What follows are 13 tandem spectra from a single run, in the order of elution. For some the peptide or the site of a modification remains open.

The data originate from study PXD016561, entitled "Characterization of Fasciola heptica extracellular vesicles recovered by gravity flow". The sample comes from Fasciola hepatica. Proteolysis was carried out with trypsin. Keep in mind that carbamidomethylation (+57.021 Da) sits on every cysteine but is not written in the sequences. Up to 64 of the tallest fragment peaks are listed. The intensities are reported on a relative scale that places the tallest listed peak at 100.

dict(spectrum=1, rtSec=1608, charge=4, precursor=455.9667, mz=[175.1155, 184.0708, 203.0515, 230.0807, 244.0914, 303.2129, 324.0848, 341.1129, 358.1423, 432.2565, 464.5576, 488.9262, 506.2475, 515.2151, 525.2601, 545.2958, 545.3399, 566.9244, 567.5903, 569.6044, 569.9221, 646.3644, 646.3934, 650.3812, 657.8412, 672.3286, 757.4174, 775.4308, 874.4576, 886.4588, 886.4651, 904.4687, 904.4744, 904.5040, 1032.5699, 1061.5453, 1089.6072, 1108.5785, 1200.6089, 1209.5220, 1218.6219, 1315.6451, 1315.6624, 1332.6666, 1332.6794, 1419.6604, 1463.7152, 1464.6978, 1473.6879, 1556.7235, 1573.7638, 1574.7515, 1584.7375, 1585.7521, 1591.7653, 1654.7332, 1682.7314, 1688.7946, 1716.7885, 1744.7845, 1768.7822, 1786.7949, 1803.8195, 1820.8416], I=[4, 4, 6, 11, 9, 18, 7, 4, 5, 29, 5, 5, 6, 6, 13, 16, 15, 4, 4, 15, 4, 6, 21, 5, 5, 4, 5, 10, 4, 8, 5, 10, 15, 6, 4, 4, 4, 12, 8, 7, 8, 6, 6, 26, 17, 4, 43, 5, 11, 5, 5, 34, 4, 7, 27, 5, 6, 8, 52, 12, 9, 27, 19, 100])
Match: NDQMNEGKEETIEKR, probability 0.99
Interpreted peaks: 175.1155 y1 +R; 303.2129 y2 +K; 432.2565 y3 +E; 545.3399 y4 +I; 646.3934 y5 +T; 775.4308 y6 +E; 904.4744 y7 +E; 1032.5699 y8 +K; 1089.6072 y9 +G; 545.2958 y9++; 1218.6219 y10 +E; 1332.6794 y11 +N; 1463.7152 y12 +M; 1591.7653 y13 +Q; 569.6044 y14+++ +D; 230.0807 b2 +ND; 358.1423 b3 +Q; 757.4174 y6-H2O; 886.4651 y7-H2O; 1200.6089 y10-H2O; 1315.6451 y11-NH3; 657.8412 y11-H2O++; 1573.7638 y13-H2O; 1574.7515 y13-NH3; 1688.7946 y14-H2O; 341.1129 b3-NH3; 1820.8416 prec; 244.0914 int. DQ

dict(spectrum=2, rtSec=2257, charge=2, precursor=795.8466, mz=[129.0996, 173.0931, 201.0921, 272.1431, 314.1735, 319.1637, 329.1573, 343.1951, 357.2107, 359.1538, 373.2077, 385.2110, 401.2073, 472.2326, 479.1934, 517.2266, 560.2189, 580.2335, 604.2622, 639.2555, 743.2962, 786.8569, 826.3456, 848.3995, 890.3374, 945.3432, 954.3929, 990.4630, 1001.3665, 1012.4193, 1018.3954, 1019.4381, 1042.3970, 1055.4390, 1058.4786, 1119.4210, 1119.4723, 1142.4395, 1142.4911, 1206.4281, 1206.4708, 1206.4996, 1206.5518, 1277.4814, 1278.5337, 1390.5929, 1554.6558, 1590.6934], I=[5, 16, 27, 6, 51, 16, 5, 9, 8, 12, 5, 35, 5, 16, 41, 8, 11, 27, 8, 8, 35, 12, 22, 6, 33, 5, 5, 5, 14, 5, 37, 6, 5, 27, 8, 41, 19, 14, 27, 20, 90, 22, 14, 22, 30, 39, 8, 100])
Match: AELASTQM[Oxidation]YTCGDK, probability 0.99
Interpreted peaks: 319.1637 y3 +GDK; 479.1934 y4 +C; 580.2335 y5 +T; 743.2962 y6 +Y; 890.3374 y7 +M[Oxidation]; 1018.3954 y8 +Q; 560.2189 y9++ +T; 1206.4708 y10 +S; 639.2555 y11++ +A; 1390.5929 y12 +L; 314.1735 b3 +AEL; 385.2110 b4 +A; 472.2326 b5 +S; 954.3929 y8-CH4SO; 1001.3665 y8-NH3; 1055.4390 y9-CH4SO; 173.0931 a2; 357.2107 a4; 373.2077 int. LAST

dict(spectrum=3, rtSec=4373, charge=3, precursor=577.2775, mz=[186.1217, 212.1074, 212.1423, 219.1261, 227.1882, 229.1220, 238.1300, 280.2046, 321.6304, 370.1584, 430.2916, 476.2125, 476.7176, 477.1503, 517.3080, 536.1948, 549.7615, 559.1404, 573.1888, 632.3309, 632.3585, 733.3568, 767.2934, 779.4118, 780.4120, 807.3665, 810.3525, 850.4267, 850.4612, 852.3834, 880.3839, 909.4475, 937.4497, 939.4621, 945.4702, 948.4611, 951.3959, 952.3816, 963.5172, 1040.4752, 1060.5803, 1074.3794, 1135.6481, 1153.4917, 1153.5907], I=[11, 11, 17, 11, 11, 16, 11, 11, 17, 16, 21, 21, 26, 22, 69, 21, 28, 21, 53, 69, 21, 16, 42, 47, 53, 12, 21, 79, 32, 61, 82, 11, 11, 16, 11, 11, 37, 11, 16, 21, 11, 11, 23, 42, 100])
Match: AM[Oxidation]HGCPPLAFDSALAR, probability 0.90
Interpreted peaks: 517.3080 y5; 632.3309 y6 +D; 779.4118 y7 +F; 850.4267 y8 +A; 963.5172 y9 +L; 1060.5803 y10 +P; 573.1888 b5; 767.2934 b7 +PP; 880.3839 b8 +L; 476.2125 b9++ +A; 852.3834 a8

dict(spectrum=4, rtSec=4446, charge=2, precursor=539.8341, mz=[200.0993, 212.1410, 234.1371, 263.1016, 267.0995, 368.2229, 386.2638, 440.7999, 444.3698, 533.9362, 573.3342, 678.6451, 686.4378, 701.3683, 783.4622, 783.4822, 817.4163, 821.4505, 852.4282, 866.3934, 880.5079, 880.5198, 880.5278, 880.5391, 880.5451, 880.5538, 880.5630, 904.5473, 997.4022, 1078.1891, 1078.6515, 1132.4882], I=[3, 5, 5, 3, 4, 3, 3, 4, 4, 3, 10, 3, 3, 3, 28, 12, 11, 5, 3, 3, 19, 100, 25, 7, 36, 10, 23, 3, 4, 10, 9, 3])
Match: VVPPLSTLPR, probability 0.90
Interpreted peaks: 573.3342 y5; 783.4822 y7 +PL; 880.5278 y8 +P; 904.5473 b9; 368.2229 y3-NH3

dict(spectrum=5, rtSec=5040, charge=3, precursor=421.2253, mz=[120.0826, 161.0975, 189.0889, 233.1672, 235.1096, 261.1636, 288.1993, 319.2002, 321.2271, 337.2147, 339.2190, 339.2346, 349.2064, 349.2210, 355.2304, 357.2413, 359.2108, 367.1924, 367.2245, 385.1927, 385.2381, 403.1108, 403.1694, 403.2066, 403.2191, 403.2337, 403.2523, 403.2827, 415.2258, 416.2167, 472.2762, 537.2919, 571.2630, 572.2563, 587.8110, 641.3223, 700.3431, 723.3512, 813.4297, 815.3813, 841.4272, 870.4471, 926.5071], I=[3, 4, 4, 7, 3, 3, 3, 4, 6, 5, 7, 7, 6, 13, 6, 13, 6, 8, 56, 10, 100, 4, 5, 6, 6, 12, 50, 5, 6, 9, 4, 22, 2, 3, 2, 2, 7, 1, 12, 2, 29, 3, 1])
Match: STFILFHPDGK, probability 0.90
Interpreted peaks: 416.2167 y4; 700.3431 y6 +FH; 813.4297 y7 +L; 926.5071 y8 +I; 537.2919 y9++ +F; 587.8110 y10++ +T; 189.0889 b2 +ST; 415.2258 prec-H2O+++; 120.0826 immonium F

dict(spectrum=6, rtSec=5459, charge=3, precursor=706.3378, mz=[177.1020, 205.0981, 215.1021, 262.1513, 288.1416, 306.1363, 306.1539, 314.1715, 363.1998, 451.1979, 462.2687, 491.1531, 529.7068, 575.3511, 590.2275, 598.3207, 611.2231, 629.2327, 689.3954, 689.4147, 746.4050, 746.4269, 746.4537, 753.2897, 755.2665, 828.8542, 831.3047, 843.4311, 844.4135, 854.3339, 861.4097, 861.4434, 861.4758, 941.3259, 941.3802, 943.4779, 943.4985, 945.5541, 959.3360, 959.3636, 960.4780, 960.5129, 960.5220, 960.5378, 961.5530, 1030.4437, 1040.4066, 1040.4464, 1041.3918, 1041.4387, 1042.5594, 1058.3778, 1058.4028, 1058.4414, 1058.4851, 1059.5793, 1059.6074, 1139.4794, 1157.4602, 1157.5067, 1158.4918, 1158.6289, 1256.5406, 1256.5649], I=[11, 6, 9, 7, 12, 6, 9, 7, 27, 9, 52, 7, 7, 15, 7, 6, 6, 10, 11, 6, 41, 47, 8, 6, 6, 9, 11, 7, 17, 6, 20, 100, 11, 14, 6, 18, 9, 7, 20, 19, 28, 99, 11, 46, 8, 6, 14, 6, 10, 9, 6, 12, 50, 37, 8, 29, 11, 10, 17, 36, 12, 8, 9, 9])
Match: GFTYCSDQVVVDGNLVTSR, probability 0.99
Interpreted peaks: 262.1513 y2 +SR; 363.1998 y3 +T; 462.2687 y4 +V; 575.3511 y5 +L; 689.3954 y6 +N; 861.4434 y8 +DG; 960.5129 y9 +V; 1059.5793 y10 +V; 205.0981 b2 +GF; 629.2327 b5 +TYC; 831.3047 b7 +SD; 959.3636 b8 +Q; 1058.4414 b9 +V; 1157.5067 b10 +V; 1256.5649 b11 +V; 843.4311 y8-H2O; 844.4135 y8-NH3; 943.4779 y9-NH3; 1042.5594 y10-NH3; 451.1979 b4-H2O; 611.2231 b5-H2O; 1040.4066 b9-H2O; 1041.3918 b9-NH3; 1139.4794 b10-H2O; 177.1020 a2; 215.1021 int. VD; 314.1715 int. VVD; 491.1531 int. CSDQ

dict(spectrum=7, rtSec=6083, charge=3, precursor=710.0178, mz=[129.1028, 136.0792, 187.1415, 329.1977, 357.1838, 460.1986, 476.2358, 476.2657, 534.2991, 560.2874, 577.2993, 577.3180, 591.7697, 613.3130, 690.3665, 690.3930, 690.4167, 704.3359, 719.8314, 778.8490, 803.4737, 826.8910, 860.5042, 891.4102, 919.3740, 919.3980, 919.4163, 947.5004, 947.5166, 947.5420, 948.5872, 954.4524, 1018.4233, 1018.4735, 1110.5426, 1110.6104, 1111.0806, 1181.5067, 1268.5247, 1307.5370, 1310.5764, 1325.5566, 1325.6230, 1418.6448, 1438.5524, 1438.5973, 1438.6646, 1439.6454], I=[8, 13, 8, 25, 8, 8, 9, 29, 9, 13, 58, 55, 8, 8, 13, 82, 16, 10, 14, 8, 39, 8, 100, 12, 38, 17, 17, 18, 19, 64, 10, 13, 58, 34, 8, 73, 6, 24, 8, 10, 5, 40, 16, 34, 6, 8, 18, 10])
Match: KITDGDCEVYSGIITFGPR, probability 0.99
Interpreted peaks: 329.1977 y3 +GPR; 476.2657 y4 +F; 577.3180 y5 +T; 690.3930 y6 +I; 803.4737 y7 +I; 860.5042 y8 +G; 947.5420 y9 +S; 1110.6104 y10 +Y; 919.3740 b8; 460.1986 b8++; 1181.5067 b10 +VY; 1268.5247 b11 +S; 1325.5566 b12 +G; 1438.6646 b13 +I; 719.8314 b13++; 826.8910 b15++ +IT; 560.2874 y5-NH3; 1307.5370 b12-H2O; 891.4102 b16-H2O++; 704.3359 prec-NH3+++

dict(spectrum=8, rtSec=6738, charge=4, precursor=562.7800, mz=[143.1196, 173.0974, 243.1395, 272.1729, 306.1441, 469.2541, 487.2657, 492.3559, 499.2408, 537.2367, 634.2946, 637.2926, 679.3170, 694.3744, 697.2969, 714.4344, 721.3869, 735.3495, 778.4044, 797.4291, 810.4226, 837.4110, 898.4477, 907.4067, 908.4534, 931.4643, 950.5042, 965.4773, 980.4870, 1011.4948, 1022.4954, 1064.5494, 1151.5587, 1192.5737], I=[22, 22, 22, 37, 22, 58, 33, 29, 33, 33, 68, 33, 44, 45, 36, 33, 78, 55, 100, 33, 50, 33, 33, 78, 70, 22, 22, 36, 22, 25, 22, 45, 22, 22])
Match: AGTAPALGTDIEMIATTM[Oxidation]SQPR, probability 0.60 or none of these, probability 0.40
Interpreted peaks: 272.1729 y2 +PR; 487.2657 y4 +SQ; 634.2946 y5 +M[Oxidation]; 735.3495 y6 +T; 1151.5587 y10; 469.2541 y4-H2O; 965.4773 y18-H2O++; 837.4110 b10-H2O; 950.5042 b11-H2O

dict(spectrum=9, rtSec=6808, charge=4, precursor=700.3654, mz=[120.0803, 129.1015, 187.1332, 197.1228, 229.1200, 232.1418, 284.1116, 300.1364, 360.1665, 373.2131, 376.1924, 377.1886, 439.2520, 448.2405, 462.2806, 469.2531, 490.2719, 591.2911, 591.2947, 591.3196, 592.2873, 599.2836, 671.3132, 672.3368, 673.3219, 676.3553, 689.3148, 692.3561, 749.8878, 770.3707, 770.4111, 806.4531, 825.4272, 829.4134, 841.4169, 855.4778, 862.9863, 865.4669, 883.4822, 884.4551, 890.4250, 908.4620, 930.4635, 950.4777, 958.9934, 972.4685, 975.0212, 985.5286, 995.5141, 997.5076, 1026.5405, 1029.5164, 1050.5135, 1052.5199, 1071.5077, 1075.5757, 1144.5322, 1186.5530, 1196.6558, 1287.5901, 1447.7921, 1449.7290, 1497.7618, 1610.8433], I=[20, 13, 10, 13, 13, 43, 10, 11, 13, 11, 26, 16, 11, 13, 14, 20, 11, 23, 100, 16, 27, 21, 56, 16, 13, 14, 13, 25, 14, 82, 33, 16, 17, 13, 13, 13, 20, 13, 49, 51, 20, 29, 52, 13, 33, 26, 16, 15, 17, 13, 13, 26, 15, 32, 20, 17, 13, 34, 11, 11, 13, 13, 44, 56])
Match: GRENVDVLPGKWPAQVGSGFIPFDGR, probability 0.90
Interpreted peaks: 232.1418 y2 +GR; 591.2911 y5 +PFD; 908.4620 y8 +GFI; 995.5141 y9 +S; 1052.5199 y10 +G; 671.3132 b6; 770.3707 b7 +V; 676.3553 b12++; 865.4669 b8-H2O; 120.0803 immonium F

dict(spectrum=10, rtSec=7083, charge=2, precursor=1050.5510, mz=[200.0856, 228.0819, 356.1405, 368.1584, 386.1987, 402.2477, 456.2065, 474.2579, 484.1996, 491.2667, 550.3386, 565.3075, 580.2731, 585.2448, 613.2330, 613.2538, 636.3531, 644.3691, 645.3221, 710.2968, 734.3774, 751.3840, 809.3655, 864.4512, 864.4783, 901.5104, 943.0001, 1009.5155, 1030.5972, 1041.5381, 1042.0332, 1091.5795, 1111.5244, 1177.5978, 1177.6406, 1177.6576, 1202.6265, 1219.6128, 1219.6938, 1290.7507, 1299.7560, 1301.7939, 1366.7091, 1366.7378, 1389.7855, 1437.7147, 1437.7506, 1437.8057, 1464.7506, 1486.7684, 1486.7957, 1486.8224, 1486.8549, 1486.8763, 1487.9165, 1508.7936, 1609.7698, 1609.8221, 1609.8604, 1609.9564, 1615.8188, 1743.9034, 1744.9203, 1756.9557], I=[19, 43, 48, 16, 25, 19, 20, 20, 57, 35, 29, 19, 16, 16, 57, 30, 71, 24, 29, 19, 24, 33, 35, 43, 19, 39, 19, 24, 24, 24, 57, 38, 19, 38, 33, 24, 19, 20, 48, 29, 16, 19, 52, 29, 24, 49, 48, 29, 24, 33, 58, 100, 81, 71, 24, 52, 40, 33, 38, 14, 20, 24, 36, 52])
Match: TNKFTAAFQNIIDAYGVAR, probability 0.99
Interpreted peaks: 402.2477 y4; 565.3075 y5 +Y; 636.3531 y6 +A; 751.3840 y7 +D; 864.4512 y8 +I; 1091.5795 y10 +NI; 1366.7091 y12 +FQ; 1437.7506 y13 +A; 1508.7936 y14 +A; 1609.8221 y15 +T; 943.0001 y17++ +KF; 491.2667 b4; 734.3774 b7 +TAA; 1009.5155 b9 +FQ; 1464.7506 b13; 1202.6265 y11-NH3; 1219.6128 b11-NH3; 1041.5381 prec-H2O++; 1042.0332 prec-NH3++

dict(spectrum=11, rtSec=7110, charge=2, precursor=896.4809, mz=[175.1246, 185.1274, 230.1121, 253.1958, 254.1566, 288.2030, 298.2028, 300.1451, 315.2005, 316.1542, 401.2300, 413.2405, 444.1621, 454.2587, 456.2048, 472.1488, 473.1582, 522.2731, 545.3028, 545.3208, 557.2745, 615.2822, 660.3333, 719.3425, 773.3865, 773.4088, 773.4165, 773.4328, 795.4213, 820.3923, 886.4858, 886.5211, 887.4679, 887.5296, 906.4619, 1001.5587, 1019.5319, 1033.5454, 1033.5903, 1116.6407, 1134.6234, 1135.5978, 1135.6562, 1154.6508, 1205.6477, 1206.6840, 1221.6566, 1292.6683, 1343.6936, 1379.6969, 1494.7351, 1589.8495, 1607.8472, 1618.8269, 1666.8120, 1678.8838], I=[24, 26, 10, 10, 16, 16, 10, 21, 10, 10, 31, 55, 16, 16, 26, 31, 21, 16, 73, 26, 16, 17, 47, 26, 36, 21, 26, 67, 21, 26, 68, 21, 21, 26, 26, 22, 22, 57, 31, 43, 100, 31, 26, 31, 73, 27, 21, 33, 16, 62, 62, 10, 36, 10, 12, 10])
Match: LALDSSATFLLDQELR, probability 0.99
Interpreted peaks: 288.2030 y2 +LR; 545.3028 y4 +QE; 660.3333 y5 +D; 773.4165 y6 +L; 886.4858 y7 +L; 1134.6234 y9 +TF; 1205.6477 y10 +A; 1292.6683 y11 +S; 1379.6969 y12 +S; 1494.7351 y13 +D; 1607.8472 y14 +L; 1678.8838 y15 +A; 185.1274 b2 +LA; 413.2405 b4 +LD; 906.4619 b9; 1019.5319 b10 +L; 795.4213 y14-H2O++; 887.4679 prec-H2O++

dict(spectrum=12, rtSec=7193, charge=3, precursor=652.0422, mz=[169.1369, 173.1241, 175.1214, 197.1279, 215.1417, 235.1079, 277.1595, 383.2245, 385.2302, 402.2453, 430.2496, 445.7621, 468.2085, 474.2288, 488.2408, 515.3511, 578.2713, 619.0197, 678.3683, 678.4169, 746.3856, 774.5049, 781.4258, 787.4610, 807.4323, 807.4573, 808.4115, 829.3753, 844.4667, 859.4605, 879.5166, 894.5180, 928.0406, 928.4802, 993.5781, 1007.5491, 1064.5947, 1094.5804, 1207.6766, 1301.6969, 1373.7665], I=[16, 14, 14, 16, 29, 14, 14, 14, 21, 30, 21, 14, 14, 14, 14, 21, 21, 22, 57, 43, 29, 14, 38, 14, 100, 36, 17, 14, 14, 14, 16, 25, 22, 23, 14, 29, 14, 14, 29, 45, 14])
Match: VPAISLATHAVLSLYSVGR, probability 0.90
Interpreted peaks: 175.1214 y1 +R; 781.4258 y7; 894.5180 y8 +L; 993.5781 y9 +V; 1064.5947 y10 +A; 1373.7665 y13 +ATH; 787.4610 y15++ +SL; 879.5166 y17++ +AI; 928.0406 y18++ +P; 197.1279 b2 +VP; 445.7621 b9++; 678.3683 y13-H2O++; 678.4169 b14-H2O++; 169.1369 a2

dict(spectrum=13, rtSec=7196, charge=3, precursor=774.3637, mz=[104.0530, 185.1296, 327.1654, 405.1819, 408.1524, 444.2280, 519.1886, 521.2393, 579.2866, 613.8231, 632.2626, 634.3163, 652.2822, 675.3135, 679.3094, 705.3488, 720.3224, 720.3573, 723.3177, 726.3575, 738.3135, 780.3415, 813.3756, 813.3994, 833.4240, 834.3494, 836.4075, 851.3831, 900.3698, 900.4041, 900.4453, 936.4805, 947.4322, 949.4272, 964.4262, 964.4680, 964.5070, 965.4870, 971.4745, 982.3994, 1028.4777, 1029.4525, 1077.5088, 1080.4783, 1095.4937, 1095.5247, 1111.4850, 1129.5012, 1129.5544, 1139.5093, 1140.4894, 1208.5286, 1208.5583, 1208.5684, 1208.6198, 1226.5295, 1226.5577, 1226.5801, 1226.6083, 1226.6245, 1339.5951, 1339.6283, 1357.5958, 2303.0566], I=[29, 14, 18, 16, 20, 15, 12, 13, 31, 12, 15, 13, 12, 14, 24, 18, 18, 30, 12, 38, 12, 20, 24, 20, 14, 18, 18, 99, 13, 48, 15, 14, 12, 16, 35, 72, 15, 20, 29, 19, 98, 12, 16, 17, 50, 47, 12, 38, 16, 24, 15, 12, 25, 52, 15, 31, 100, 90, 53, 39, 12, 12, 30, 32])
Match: LAMQEFMIMPTGASSFTEAMK, probability 0.99
Interpreted peaks: 579.2866 y5; 726.3575 y6 +F; 813.3756 y7 +S; 900.4041 y8 +S; 1028.4777 y10 +GA; 1129.5012 y11 +T; 1226.5801 y12 +P; 1357.5958 y13 +M; 679.3094 y13++; 185.1296 b2 +LA; 444.2280 b4 +MQ; 851.3831 b7 +EFM; 964.4680 b8 +I; 1095.4937 b9 +M; 1208.5583 y12-H2O; 1339.5951 y13-H2O; 834.3494 b7-NH3; 947.4322 b8-NH3; 1077.5088 b9-H2O; 327.1654 int. PTGA; 104.0530 immonium M